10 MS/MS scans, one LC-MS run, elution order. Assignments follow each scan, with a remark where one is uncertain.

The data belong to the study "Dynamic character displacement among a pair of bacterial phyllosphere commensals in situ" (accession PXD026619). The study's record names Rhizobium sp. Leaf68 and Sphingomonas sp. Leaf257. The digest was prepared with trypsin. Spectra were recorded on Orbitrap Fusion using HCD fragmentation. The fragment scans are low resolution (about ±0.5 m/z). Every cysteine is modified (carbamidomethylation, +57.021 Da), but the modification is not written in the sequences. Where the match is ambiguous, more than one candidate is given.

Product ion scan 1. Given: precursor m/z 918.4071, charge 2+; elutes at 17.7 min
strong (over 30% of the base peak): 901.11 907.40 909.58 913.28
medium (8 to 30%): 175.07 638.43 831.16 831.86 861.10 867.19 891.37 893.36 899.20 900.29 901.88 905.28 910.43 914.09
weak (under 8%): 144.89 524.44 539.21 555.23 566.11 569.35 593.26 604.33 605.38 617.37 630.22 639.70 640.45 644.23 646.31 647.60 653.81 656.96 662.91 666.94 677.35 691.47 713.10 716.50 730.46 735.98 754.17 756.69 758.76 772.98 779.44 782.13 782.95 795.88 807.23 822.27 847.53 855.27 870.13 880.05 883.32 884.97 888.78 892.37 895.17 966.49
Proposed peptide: no confident match

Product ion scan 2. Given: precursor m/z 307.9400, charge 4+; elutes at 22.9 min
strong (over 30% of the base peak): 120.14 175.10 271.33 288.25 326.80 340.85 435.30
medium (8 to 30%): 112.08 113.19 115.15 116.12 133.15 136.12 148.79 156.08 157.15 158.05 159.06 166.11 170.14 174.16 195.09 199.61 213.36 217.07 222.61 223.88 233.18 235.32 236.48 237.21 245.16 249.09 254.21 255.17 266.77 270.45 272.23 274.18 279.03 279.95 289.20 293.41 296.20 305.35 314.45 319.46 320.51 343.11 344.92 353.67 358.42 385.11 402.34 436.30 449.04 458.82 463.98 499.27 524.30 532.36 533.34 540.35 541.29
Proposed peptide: RRLDRPFIR, fairly high; else RLDRPFIRR, very low
Matched peaks under the best match:
F immonium 120.14
y1 175.10
y4^2 266.77
b4^2 271.33
y2 288.25
y5^2 344.92
y6^2 402.34
y3 435.30
y3 13C 436.30
y7^2 458.82
y4 532.36
y4 13C 533.34
b4 541.29

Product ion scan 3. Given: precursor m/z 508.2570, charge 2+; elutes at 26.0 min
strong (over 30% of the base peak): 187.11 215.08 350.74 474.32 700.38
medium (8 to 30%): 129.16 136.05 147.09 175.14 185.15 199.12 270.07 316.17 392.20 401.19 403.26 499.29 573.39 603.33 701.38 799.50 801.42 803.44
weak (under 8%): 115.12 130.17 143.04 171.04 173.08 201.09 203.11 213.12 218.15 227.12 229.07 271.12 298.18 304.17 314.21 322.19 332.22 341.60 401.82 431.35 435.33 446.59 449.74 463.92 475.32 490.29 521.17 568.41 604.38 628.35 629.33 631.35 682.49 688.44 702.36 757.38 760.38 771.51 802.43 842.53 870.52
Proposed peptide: DVTPEAVER, high
Matched peaks:
y1 175.14
a2 187.11
b2 215.08
b3-H2O 298.18
y2 304.17
b3 316.17
y6^2 350.74
y7-H2O^2 392.20
y7^2 401.19
y3 403.26
y4 474.32
y4 13C 475.32
p-H2O^2 499.29
y5 603.33
y5 13C 604.38
y6 700.38
y6 13C 701.38
y7 801.42
y7 13C 802.43

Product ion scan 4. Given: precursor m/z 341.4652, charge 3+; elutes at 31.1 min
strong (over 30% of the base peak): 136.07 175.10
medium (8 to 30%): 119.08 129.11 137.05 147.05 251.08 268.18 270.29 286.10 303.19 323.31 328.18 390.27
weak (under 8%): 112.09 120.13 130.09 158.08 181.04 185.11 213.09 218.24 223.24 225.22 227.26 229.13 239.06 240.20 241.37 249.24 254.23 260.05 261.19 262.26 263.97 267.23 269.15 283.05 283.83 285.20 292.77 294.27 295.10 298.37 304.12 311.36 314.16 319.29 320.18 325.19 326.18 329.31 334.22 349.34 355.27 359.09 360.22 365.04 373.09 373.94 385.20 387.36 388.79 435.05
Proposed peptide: none found

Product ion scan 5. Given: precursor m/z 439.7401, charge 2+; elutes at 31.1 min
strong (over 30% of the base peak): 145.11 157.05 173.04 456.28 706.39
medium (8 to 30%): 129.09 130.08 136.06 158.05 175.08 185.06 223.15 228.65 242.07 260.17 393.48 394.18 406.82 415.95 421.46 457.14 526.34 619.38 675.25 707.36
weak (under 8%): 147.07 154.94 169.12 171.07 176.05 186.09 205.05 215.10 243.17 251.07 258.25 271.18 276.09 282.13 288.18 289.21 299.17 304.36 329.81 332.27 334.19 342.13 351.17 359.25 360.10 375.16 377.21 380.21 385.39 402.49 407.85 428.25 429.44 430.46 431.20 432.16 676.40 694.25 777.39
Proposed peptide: TASYPALR, high
Matched peaks:
Y immonium 136.06
a2 145.11
y1-H2O 157.05
b2 173.04
y1 175.08
y4^2 228.65
b3-H2O 242.07
b3 260.17
y2-NH3 271.18
y2 288.18
y3 359.25
y4 456.28
y4 13C 457.14
y5 619.38
y6 706.39
y6 13C 707.36
y7 777.39

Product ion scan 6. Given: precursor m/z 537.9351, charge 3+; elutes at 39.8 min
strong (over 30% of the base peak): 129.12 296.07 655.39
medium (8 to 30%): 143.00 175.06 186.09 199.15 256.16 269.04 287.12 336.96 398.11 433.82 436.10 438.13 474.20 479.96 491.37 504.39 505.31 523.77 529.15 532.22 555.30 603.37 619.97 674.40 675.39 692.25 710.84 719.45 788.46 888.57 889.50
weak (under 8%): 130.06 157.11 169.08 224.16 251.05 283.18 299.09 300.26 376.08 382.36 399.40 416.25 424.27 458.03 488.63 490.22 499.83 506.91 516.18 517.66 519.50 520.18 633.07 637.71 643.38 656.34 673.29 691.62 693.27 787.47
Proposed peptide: none found

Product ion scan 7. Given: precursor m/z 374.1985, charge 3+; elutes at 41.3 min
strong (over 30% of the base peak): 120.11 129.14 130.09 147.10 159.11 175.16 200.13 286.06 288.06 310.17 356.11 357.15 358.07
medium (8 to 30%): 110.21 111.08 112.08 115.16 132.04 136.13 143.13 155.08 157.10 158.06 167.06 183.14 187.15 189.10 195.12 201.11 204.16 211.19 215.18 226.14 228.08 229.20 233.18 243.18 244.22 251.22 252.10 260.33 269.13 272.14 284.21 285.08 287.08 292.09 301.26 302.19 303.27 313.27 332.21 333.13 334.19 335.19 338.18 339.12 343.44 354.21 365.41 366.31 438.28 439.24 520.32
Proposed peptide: NWADFLGAVK, low
Matched peaks:
F immonium 120.11
y1-H2O 129.14
y1 147.10
W immonium 159.11
b2 301.26
b8^2 438.28

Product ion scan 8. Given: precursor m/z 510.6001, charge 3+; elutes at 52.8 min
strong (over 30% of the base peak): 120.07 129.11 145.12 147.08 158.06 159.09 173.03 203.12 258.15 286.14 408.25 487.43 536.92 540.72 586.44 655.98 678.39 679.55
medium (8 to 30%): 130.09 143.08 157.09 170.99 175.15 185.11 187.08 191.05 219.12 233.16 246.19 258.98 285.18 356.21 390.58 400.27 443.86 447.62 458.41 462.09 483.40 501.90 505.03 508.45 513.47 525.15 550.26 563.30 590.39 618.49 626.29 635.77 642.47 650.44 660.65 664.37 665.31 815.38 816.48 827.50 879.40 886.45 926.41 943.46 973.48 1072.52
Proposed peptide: TAWVVSAHGNNFVK, high
Matched peaks:
F immonium 120.07
y1-H2O 129.11
a2 145.12
y1 147.08
W immonium 159.09
b2 173.03
y2 246.19
y7^2 408.25
y8^2 443.86
b4 458.41
y9^2 487.43
y10^2 536.92
y11^2 586.44
b6-H2O 626.29
y6 678.39
y12^2 679.55
y7 815.38
y8 886.45
y9 973.48
y10 1072.52

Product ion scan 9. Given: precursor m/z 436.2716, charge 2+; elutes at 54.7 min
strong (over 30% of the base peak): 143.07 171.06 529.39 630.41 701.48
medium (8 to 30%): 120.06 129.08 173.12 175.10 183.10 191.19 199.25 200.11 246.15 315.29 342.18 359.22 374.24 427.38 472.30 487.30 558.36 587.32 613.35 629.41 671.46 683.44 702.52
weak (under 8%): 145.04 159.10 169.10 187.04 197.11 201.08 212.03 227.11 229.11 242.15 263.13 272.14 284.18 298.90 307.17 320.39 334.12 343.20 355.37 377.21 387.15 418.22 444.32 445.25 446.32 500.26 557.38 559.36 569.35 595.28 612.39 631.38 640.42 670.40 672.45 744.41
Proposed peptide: GLATGLLAR, high
Matched peaks:
a2 143.07
b2 171.06
y1 175.10
y2-NH3 229.11
b3 242.15
y2 246.15
y3-NH3 or y7-H2O^2 342.18
b4 343.20
y3 359.22
p-H2O^2 427.38
y4 472.30
y5 529.39
y6-H2O 612.39
y6-NH3 613.35
y6 630.41
y6 13C 631.38
y7-H2O 683.44
y7 701.48
y7 13C 702.52

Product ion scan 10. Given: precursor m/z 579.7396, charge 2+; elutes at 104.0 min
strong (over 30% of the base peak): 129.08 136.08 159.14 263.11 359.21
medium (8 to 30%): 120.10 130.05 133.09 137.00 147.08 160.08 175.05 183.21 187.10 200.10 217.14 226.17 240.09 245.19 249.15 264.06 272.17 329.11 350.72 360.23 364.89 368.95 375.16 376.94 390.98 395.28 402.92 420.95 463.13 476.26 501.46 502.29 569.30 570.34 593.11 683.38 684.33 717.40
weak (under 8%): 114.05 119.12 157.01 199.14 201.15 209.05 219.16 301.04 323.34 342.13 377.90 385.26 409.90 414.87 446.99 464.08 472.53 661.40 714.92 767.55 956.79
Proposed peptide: no peptide assigned